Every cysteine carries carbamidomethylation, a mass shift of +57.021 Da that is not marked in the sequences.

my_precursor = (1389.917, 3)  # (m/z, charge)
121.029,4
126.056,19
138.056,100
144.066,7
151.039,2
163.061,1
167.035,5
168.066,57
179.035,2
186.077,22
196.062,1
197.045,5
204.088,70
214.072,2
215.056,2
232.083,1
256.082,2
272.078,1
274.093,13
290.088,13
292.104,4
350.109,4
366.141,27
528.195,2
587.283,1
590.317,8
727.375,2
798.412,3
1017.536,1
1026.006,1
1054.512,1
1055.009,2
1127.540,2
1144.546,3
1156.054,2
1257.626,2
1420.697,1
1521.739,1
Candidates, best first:
  SSLN(HexNAc5Hex5NeuAc1)QTYICSVAHPASSTK (0.90)
PTMs: an N-glycan of composition HexNAc5Hex5NeuAc1 on N4; Chemical formula: C167H271N31O89S; Calculated monoisotopic mass: 4166.7354 Da; Protein match: Immunoglobulin heavy constant mu (IGHM, H9GZQ9); Residues: 203-221
Ion assignments: ox HexNAc fragment 138.06, ox HexNAc fragment 144.07, ox HexNAc-2H2O 168.07, ox HexNAc-H2O 186.08, ox HexNAc 204.09, ox NeuAc-H2O 274.09, ox NeuAc 292.10, ox HexHexNAc 366.14, ox Hex2HexNAc 528.20, y6 590.32, y7 727.38, y8 798.41, Y0 2+ 1026.01, Y1 2+ 1127.54, y11 1144.55, y12 1257.63, y13 1420.70, y14 1521.74

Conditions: Sample: Equus caballus. Sample conditions: material: synovial fluid; extract: native (no depletion). Proteins were subjected to digestion with trypsin. MS/MS acquired on Q Exactive.